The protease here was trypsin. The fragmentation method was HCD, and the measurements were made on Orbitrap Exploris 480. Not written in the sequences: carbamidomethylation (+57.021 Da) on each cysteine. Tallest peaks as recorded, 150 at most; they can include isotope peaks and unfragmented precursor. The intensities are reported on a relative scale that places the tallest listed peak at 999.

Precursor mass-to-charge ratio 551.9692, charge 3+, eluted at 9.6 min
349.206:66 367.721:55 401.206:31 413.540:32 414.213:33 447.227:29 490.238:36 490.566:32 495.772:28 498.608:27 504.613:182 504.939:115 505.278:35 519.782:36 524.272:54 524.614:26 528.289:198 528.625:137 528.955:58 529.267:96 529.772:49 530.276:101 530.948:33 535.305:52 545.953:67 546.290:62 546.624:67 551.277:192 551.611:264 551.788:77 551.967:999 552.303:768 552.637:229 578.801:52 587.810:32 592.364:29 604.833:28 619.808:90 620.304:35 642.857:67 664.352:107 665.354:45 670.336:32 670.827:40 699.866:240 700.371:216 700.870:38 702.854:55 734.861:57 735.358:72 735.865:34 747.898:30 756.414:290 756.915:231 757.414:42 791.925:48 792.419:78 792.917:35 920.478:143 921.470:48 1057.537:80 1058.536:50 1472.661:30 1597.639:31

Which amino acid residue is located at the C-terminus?
The residue is lysine (K).

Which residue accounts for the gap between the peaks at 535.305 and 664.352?
The spacing of 129.047 matches glutamate (E), whose residue mass is 129.043.

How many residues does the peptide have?
Number of residues: 16.

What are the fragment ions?
y3 = 349.21, y5 = 535.31, y6 = 664.35, y7 = 792.42, y9 = 920.48, y10 = 1057.54, y10^2 = 529.27, y11^2 = 578.80, y12^2 = 642.86, y13^2 = 699.87, y14^2 = 756.41, y14^3 = 504.61, y15^2 = 791.93, y15^3 = 528.29, b7^2 = 367.72, b10^2 = 495.77, y14-17^2 = 747.90, precursor^3 = 551.97, y15^3 iso1 = 528.63, y15^3 iso2 = 528.96, y10^2 iso1 = 529.77, precursor^3 iso1 = 552.30, precursor^3 iso2 = 552.64, y6 iso1 = 665.35, y13^2 iso1 = 700.37, y13^2 iso2 = 700.87, y14^2 iso1 = 756.92, y14^2 iso2 = 757.41, y10 iso1 = 1058.54

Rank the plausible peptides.
AALNKVHGAQESVTTK
Reliability: firm, 99%